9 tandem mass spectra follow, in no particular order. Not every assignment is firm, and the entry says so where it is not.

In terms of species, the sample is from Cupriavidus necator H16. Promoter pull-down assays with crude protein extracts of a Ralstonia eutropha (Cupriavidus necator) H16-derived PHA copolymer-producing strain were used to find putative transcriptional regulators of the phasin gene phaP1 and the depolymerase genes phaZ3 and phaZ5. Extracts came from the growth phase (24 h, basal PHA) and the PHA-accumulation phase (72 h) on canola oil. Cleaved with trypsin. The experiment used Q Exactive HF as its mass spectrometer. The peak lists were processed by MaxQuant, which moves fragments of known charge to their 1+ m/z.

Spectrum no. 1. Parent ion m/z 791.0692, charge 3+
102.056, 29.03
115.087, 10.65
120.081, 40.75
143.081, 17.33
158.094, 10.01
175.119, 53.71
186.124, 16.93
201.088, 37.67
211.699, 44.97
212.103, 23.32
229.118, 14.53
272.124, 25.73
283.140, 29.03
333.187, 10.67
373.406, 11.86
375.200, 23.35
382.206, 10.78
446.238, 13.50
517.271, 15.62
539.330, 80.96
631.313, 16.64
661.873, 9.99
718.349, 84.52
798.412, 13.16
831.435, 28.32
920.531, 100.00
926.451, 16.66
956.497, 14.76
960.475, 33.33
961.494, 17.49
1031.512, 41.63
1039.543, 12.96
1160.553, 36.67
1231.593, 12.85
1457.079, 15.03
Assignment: [Delta:H(2)C(2)]-MNKGELVSAIAAEAELSNAAAER
Confidence: fair, 75%
Competing matches: nothing close
Interpreted peaks: 175.12 (y_1); 375.20 (y_3); 446.24 (y_4); 517.27 (y_5); 631.31 (y_6); 718.35 (y_7); 831.44 (y_8); 960.48 (y_9); 1031.51 (y_10); 1160.55 (y_11); 1231.59 (y_12); 229.12 (b_4^2+); 798.41 (b_7); 956.50 (b_9); 158.09 (y_1-NH3); 115.09 (int(AA-CO)); 143.08 (int(AA)); 186.12 (int(KG)); 201.09 (int(AE)); 272.12 (int(AAE)); 102.06 (imm E)

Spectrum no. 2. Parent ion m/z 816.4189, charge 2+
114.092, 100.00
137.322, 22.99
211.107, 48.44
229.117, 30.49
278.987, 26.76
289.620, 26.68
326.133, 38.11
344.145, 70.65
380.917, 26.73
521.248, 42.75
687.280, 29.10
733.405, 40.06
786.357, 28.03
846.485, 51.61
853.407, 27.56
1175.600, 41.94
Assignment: [Acetyl]-VSDIDDVILVGGMTR
Confidence: good, 90%
Competing matches: nothing close
Elemental formula: C69H118N18O25S
Calculated mass: 1630.8236 Da
Share of listed intensity explained: 80%
Protein: Chaperone protein DnaK (dnaK, Q0K757)
Protein's organism: Cupriavidus necator
Interpreted peaks: 521.25 (y_5); 733.41 (y_7); 846.49 (y_8); 1175.60 (y_11); 229.12 (b_2); 344.15 (b_3); 687.28 (b_6); 786.36 (b_7); 211.11 (b_2-H2O); 326.13 (b_3-H2O); 114.09 (a_1)

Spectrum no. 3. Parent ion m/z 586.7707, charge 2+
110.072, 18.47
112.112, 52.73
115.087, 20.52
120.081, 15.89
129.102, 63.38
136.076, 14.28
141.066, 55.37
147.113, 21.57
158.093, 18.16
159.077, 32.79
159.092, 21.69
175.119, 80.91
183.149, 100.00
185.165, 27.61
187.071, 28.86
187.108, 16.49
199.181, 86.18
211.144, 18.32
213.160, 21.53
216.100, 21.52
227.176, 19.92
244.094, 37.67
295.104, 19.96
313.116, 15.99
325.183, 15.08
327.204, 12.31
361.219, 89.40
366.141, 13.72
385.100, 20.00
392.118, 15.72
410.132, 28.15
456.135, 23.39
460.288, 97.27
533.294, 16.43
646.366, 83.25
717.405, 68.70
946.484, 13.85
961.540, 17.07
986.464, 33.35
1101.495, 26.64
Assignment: ADN[Ammonia-loss]GDAWVSVR
Confidence: fair, 70%
Competing matches: nothing close
Interpreted peaks: 175.12 (y_1); 361.22 (y_3); 460.29 (y_4); 646.37 (y_5); 717.41 (y_6); 986.46 (y_9); 1101.50 (y_10); 187.07 (b_2); 456.14 (b_5); 158.09 (y_1-NH3); 159.08 (a_2); 187.11 (int(VS)); 244.09 (int(GDA)); 385.10 (int(DN[Ammonia-loss]GD)); 159.09 (imm W)

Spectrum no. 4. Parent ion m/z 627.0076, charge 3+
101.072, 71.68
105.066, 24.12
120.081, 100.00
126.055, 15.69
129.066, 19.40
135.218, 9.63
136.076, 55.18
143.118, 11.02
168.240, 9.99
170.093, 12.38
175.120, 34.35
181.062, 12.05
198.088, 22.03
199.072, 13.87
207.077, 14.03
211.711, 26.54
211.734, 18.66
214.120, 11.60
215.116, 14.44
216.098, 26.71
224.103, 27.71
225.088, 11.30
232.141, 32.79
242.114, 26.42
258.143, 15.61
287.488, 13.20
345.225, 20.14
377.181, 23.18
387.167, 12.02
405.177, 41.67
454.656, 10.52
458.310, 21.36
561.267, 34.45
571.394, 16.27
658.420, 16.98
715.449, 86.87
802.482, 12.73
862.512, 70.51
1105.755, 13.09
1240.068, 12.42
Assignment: [Acetyl]-QAYVGLQSQFGSLLLGR
Confidence: fair, 80%
Competing matches: nothing close
Interpreted peaks: 175.12 (y_1); 232.14 (y_2); 345.23 (y_3); 458.31 (y_4); 571.39 (y_5); 658.42 (y_6); 715.45 (y_7); 862.51 (y_8); 242.11 (b_2); 405.18 (b_3); 561.27 (b_5); 215.12 (y_2-NH3); 224.10 (b_2-H2O); 225.09 (b_2-NH3); 387.17 (b_3-H2O); 214.12 (a_2); 377.18 (a_3); 198.09 (int(QS-H2O)); 216.10 (int(QS)); 258.14 (int(GSL)); 101.07 (imm Q); 120.08 (imm F); 136.08 (imm Y)

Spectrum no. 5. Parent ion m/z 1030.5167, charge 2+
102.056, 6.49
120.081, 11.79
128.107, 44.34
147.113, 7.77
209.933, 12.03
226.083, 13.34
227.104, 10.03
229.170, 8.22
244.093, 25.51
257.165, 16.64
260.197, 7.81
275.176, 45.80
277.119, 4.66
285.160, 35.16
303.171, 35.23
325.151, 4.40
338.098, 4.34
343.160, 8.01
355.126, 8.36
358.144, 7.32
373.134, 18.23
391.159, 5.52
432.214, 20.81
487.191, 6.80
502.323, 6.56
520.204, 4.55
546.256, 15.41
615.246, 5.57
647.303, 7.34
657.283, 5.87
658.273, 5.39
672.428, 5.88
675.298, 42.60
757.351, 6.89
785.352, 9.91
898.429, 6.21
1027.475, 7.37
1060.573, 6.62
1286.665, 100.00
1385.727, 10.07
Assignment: [Acetyl]-LFENEVPEMEQGLLEIK
Confidence: fair, 80%
Competing matches: nothing close
Interpreted peaks: 147.11 (y_1); 260.20 (y_2); 502.32 (y_4); 672.43 (y_6); 1060.57 (y_9); 1286.67 (y_11); 1385.73 (y_12); 303.17 (b_2); 432.21 (b_3); 546.26 (b_4); 675.30 (b_5); 285.16 (b_2-H2O); 657.28 (b_5-H2O); 658.27 (b_5-NH3); 128.11 (a_1); 275.18 (a_2); 647.30 (a_5); 226.08 (int(EN-H2O)); 227.10 (int(PE)); 244.09 (int(EN)); 277.12 (int(FE)); 325.15 (int(NEV-H2O)); 343.16 (int(NEV)); 355.13 (int(ENE-H2O)); 358.14 (int(PEM)); 373.13 (int(ENE)); 391.16 (int(FEN)); 520.20 (int(FENE)); 615.25 (int(PEMEQ)); 102.06 (imm E); 120.08 (imm F)

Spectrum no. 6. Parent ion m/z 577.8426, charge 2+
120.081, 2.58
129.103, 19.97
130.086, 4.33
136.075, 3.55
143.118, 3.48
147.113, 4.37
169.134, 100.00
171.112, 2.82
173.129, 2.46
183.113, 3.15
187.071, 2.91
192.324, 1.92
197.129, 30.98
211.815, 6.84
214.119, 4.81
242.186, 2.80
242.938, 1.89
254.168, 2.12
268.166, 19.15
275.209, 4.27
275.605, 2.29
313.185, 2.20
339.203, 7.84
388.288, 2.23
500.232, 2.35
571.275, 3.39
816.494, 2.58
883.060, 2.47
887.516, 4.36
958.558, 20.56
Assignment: [Delta:H(2)C(2)]-AVAAAVEELKK
Confidence: fair, 80%
Competing matches: nothing close
Interpreted peaks: 147.11 (y_1); 275.21 (y_2); 388.29 (y_3); 887.52 (y_8); 958.56 (y_9); 197.13 (b_2); 268.17 (b_3); 339.20 (b_4); 129.10 (y_1-H2O); 130.09 (y_1-NH3); 169.13 (a_2); 143.12 (int(VA-CO)); 171.11 (int(VA)); 214.12 (int(AAA)); 242.19 (int(LK)); 313.19 (int(VAAA))

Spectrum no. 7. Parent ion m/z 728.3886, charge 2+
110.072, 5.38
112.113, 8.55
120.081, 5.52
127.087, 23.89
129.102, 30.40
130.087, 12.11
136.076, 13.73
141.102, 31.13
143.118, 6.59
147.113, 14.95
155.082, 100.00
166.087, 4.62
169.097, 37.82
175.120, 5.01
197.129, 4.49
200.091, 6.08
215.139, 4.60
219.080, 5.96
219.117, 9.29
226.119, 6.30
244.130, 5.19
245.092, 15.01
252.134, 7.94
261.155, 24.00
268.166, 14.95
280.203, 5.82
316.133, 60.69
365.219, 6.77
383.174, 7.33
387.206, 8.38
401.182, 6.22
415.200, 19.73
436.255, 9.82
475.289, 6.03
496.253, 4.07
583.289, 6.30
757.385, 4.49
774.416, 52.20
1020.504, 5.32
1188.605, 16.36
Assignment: [Delta:H(2)C(2)]-AGLPAM[Oxidation]VPAMTINK
Confidence: good, 90%
Competing matches: nothing close
Calculated mass: 1454.7625 Da
Share of listed intensity explained: 80%
Protein: Acetyl-CoA acetyltransferase (phaA, P14611)
Protein's organism: Cupriavidus necator
Interpreted peaks: 147.11 (y_1); 261.16 (y_2); 475.29 (y_4); 774.42 (y_7); 1188.61 (y_11); 155.08 (b_2); 268.17 (b_3); 365.22 (b_4); 436.26 (b_5); 583.29 (b_6); 129.10 (y_1-H2O); 130.09 (y_1-NH3); 244.13 (y_2-NH3); 757.39 (y_7-NH3); 127.09 (a_2); 141.10 (int(PA-CO)); 169.10 (int(PA)); 197.13 (int(VP)); 215.14 (int(TI)); 219.08 (int(AM[Oxidation])); 316.13 (int(PAM[Oxidation])); 401.18 (int(PAMT)); 415.20 (int(PAM[Oxidation]V))

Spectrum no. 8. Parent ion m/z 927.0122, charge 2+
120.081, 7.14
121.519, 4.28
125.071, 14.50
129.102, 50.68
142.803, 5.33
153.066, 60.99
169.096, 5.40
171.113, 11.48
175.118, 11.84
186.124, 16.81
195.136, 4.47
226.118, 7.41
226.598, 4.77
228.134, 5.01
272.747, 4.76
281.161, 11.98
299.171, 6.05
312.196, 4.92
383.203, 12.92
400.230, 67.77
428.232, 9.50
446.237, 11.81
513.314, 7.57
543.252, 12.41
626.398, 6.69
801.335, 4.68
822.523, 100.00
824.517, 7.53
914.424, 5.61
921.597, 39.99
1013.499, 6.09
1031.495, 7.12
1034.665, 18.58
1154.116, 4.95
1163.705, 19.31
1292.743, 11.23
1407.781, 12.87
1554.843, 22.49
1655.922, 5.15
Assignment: [Acetyl]-AGKFDEEIVPVLIPQR
Confidence: good, 85%
Competing matches: nothing close
Elemental formula: C85H137N21O25
Calculated mass: 1852.0094 Da
Share of listed intensity explained: 79%
Protein: Acetyl-CoA acetyltransferase (phaA, P14611)
Protein's organism: Cupriavidus necator
Interpreted peaks: 175.12 (y_1); 400.23 (y_3); 513.31 (y_4); 626.40 (y_5); 822.52 (y_7); 921.60 (y_8); 1034.67 (y_9); 1163.71 (y_10); 1292.74 (y_11); 1407.78 (y_12); 1554.84 (y_13); 299.17 (b_3); 446.24 (b_4); 1031.50 (b_9); 383.20 (y_3-NH3); 153.07 (b_2-H2O); 281.16 (b_3-H2O); 428.23 (b_4-H2O); 543.25 (b_5-H2O); 801.34 (b_7-H2O); 914.42 (b_8-H2O); 1013.50 (b_9-H2O); 186.12 (int(GK)); 226.12 (int(PQ)); 120.08 (imm F)

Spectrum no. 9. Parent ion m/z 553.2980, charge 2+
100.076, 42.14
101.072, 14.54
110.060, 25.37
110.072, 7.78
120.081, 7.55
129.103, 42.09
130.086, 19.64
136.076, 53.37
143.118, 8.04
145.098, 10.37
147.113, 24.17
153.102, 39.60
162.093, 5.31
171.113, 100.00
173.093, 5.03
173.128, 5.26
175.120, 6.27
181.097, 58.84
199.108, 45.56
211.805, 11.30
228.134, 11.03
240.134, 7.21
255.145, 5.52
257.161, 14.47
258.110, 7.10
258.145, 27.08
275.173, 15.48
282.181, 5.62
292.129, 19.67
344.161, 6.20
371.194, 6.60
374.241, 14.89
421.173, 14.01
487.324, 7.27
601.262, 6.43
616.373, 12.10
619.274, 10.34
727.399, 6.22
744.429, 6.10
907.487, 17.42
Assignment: [Delta:H(2)C(2)]-ATYQEIVQK
Confidence: good, 85%
Competing matches: nothing close
Calculated mass: 1104.5815 Da
Share of listed intensity explained: 74%
Protein: H-NS histone family protein (H16_B0227, Q0K4P6)
Protein's organism: Cupriavidus necator
Interpreted peaks: 147.11 (y_1); 275.17 (y_2); 374.24 (y_3); 487.32 (y_4); 616.37 (y_5); 744.43 (y_6); 907.49 (y_7); 199.11 (b_2); 619.27 (b_5); 129.10 (y_1-H2O); 130.09 (y_1-NH3); 257.16 (y_2-H2O); 258.15 (y_2-NH3); 727.40 (y_6-NH3); 181.10 (b_2-H2O); 344.16 (b_3-H2O); 601.26 (b_5-H2O); 171.11 (a_2); 228.13 (int(VQ)); 258.11 (int(QE)); 292.13 (int(YQ)); 371.19 (int(QEI)); 421.17 (int(YQE)); 101.07 (imm Q); 136.08 (imm Y)